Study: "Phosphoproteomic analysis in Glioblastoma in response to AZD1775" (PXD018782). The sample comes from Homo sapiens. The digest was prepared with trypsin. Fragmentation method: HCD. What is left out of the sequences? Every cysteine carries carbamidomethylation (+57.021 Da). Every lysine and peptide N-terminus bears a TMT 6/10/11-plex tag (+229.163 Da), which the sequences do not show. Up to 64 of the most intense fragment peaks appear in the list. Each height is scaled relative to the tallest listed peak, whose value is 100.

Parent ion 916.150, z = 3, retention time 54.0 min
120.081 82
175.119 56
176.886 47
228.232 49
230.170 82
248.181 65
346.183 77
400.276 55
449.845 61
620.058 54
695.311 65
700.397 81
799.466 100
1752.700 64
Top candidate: AVWNVLGNLSEIQGEVLSFDGNR - 0.90
PTMs: only the fixed ones | Calculated mass: 2745.4289 Da | Share of listed intensity explained: 64% | Species: Homo sapiens | Observed mass: 2745.428 Da | Order not fixed by the main ion series: A1-V2, W3-N4, L6-L17, S18-D20, G21-N22
Ions assigned:
* 175.119 = y_1 +R
* 346.183 = y_3 +GN
* 695.311 = y_6 +SFD
* 400.276 = b_2 +AV
* 700.397 = b_4 +WN
* 799.466 = b_5 +V
* 120.081 = imm F
* 230.170 = intact tag